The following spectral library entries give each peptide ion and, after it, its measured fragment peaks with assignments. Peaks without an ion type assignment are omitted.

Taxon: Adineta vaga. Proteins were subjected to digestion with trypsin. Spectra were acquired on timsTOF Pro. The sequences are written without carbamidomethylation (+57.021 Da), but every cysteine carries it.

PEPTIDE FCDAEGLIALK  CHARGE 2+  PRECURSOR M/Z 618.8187
260.197 | 73 [y2]
276.066 | 177 [internal-CD]
280.109 | 112 [a2]
308.105 | 187 [b2]
331.236 | 214 [y3]
373.135 | 91 [internal-DAEG]
423.132 | 150 [b3]
444.321 | 197 [y4]
476.146 | 102 [internal-CDAE]
545.287 | 118 [y10++]
614.424 | 448 [y6]
725.446 | 91 [y7-H2O]
743.466 | 415 [y7]
793.321 | 113 [b7]
814.504 | 366 [y8]
929.531 | 999 [y9]
1089.557 | 317 [y10]
P(correct): 99%